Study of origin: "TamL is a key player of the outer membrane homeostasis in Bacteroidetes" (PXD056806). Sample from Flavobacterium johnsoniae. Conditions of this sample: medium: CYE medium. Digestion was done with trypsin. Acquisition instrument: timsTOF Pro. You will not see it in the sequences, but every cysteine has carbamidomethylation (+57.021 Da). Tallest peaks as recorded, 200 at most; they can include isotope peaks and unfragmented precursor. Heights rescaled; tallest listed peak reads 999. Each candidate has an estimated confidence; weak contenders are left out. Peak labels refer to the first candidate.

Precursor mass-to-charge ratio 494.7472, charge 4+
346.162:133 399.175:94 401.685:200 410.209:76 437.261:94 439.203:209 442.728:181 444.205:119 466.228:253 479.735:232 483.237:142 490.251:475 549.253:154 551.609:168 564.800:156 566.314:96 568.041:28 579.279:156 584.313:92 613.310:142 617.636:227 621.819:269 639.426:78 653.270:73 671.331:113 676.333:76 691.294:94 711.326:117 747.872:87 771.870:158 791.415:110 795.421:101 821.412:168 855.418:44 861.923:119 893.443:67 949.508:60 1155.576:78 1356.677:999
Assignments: y4 = 584.31 | y8++ = 564.80 | y9++ = 621.82 | y10 = 1356.68 | b4 = 483.24 | y9-NH3++ = 613.31 | precursor-H2O++++ = 490.25 | FHN internal = 399.18 | FYV internal = 410.21
Best hit: HTPFHNNYRPQFYVR (confidence 90%)
Protein: Elongation factor Tu (tuf, A5FIJ9)
Position in protein: 321-335